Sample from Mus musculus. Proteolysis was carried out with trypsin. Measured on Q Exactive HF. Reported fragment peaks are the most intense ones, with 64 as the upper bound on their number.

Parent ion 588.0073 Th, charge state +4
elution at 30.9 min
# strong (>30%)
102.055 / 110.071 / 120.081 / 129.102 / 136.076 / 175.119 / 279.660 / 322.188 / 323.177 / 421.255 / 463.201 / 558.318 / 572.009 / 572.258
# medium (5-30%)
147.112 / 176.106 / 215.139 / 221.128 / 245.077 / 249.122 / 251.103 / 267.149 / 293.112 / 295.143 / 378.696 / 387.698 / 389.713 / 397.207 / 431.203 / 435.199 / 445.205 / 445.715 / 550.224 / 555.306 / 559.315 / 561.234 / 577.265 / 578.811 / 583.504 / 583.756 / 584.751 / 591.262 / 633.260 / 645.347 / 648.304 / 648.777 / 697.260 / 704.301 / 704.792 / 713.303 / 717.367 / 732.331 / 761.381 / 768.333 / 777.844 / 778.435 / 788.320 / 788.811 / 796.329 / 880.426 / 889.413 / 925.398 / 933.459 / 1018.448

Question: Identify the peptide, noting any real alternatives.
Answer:
- YRDDM(+15.99)VKEDYEDESHVFR | 0.99

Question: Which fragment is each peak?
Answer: imm(H) (110.071); imm(Y) (136.076); y3 (421.255); imm(F) (120.081); p-CH4SO^4+i (572.258); y2 (322.188); p-CH4SO^4 (572.009); y4^2 (279.660); y1 (175.119); imm(E) (102.055); y4 (558.318); y5^2 (323.177); b6 (796.329); b4 (550.224); y12-H2O^2 (768.333); y5 (645.347); b5 (697.260); y7 (889.413); b6-CH4SO (732.331); y6-H2O^2 (378.696); y11^2 (713.303); y11-H2O^2 (704.301); p-H2O^4 (583.504); y10^2 (648.777); p-NH3^4 (583.756); b12^2 (788.320); internal ED (245.077); y7^2 (445.205); y11-NH3^2 (704.792); y6^2 (387.698); y8 (1018.448); b9^2 (584.751); y9^2 (591.262); b5-CH4SO (633.260); b3 (435.199); internal YE (293.112)

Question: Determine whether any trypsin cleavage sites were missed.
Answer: 2 left uncut: after R2 and K7.

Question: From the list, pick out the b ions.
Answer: b3, b4, b5, b6, b9 and b12.

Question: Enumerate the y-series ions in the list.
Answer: y1, y2, y3, y4, y5, y6, y7, y8, y9, y10 and y11.